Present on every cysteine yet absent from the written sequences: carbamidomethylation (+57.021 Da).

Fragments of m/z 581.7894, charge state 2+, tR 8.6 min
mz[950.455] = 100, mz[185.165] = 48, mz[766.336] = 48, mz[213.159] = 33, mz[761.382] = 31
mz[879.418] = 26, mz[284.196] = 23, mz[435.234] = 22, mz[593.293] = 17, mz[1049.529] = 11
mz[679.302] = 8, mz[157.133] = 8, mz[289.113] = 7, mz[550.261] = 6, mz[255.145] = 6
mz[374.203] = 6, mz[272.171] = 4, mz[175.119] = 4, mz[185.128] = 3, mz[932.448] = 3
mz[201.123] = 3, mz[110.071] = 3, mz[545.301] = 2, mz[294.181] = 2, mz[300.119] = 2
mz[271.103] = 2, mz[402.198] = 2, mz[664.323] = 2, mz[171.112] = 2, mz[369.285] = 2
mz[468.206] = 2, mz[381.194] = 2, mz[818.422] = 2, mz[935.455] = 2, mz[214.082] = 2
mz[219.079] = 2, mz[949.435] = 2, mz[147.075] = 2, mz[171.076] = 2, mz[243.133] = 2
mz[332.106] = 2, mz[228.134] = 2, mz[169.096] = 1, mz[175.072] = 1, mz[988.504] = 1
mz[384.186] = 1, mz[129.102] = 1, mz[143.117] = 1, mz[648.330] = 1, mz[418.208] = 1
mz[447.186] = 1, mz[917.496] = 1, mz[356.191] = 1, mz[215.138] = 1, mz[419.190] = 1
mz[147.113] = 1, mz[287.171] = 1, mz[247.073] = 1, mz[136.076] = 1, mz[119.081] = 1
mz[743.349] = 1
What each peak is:
| m/z | ion |
|---|---|
| 147.113 | y1 |
| 294.181 | y2 |
| 593.293 | y5 |
| 664.323 | y6 |
| 761.382 | y7 |
| 381.194 | y7++ |
| 988.504 | y10 |
| 175.072 | b2 |
| 289.113 | b4 |
| 402.198 | b5 |
| 129.102 | y1-H2O |
| 214.082 | b3-H2O |
| 271.103 | b4-H2O |
| 384.186 | b5-H2O |
| 147.075 | a2 |
| 374.203 | a5 |
ID: SSGGLPAPSDFK - 99%
Chemical formula: C51H79N13O18
Calculated monoisotopic mass: 1161.5666 Da
Matched intensity: 17%
Neutral mass: 1161.564 Da

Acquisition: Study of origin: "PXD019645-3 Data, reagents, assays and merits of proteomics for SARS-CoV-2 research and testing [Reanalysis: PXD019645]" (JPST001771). Recorded for this sample: material: cells. The peptides come from proteins digested with trypsin. The data come from Orbitrap Fusion Lumos.